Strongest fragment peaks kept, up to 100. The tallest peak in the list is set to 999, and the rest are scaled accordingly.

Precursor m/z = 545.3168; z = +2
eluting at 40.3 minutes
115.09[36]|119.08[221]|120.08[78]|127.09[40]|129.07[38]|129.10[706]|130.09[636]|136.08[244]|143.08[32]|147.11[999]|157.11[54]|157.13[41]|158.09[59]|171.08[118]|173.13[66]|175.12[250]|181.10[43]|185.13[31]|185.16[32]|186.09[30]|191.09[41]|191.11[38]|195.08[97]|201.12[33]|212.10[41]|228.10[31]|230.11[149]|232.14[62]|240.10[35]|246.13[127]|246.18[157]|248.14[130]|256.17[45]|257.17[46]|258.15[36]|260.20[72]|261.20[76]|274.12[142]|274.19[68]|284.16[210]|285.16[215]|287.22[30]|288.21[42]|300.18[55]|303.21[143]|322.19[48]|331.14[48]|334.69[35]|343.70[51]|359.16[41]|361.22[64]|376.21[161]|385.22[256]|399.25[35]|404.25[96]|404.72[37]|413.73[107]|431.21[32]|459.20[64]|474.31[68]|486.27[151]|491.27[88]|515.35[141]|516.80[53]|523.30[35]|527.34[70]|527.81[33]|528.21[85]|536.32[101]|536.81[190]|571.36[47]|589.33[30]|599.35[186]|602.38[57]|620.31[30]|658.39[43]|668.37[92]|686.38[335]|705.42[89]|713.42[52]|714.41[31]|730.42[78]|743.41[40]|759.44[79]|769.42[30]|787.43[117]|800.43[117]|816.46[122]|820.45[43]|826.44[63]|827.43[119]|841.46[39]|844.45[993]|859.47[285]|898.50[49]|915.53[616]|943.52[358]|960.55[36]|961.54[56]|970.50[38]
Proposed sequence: RIDTLSTGVK
Confidence: 0.99
Modifications: none | Calculated mass: 1088.6190 Da | Precursor error: +0.1 ppm | Share of listed intensity explained: 58% | Cleavages seen: 8 of 9 | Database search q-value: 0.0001 | Protein's organism: Bombyx mori | Observed mass: 1088.619 Da | Order not fixed by the main ion series: R1-I2
Assigned peaks: 129.10 y1-H2O+; 130.09 y1-NH3+; 147.11 y1+; 173.13 int. LS-CO; 201.12 int. LS; 246.18 y2+; 258.15 int. TGV; 300.18 b5++; 303.21 y3+; 334.69 b6-H2O++; 343.70 b6++; 385.22 b3+; 404.25 y4+; 413.73 b8-H2O++; 486.27 b4+; 536.32 parent-H2O++; 536.81 parent-NH3++; 571.36 a5+; 599.35 b5+; 658.39 a6+; 668.37 b6-H2O+; 686.38 b6+; 705.42 y7+; 759.44 a7+; 769.42 b7-H2O+; 787.43 b7+; 816.46 a8+; 820.45 y8+; 826.44 b8-H2O+; 827.43 b8-NH3+; 844.45 b8+; 915.53 y9-H2O+; 943.52 b9+

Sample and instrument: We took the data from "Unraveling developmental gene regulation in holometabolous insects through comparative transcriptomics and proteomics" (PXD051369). This one is from Bombyx mori. Sample conditions: material: whole animal; time: egg, freshly laid (white); stage: egg. Enzyme used for proteolysis: trypsin. Spectra were acquired by HCD fragmentation; the instrument was Orbitrap Exploris 480.